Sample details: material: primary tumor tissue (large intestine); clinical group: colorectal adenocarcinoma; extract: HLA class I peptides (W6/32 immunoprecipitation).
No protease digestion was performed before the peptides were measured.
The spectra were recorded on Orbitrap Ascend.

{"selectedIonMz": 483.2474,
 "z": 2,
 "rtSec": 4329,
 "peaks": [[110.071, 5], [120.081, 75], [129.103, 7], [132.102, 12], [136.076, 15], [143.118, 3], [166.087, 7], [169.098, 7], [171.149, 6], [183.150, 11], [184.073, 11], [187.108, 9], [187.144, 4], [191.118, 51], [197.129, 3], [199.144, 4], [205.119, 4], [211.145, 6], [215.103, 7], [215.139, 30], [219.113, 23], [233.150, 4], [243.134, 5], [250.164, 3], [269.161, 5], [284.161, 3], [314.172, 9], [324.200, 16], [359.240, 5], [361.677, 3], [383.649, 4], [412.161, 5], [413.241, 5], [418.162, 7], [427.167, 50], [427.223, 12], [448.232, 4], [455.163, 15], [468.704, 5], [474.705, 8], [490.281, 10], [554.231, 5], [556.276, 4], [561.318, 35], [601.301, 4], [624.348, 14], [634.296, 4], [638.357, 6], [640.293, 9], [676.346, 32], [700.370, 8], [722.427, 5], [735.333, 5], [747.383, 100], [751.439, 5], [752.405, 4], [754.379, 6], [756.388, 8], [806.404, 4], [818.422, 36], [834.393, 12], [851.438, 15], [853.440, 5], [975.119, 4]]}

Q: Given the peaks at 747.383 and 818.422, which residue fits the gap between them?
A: Observed 71.039, residue mass 71.037, matched to alanine (A).

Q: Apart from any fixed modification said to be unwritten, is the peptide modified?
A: No modification to report.

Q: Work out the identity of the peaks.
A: y7 = 747.383, Imm-F = 120.081, a2 = 191.118, y8 = 818.422, y5 = 561.318, y6 = 676.346, b2 = 219.113, y1 = 132.102, b8 = 834.393, y4 = 490.281, y3 = 359.240, a8 = 806.404

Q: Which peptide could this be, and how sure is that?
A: FAADAMARL (confidence 0.99)

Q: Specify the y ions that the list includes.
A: y1, y3, y4, y5, y6, y7 and y8.

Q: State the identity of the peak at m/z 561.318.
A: The annotation at m/z 561.318 is y5, which stands for the last 5 residues (AMARL), charge 1+.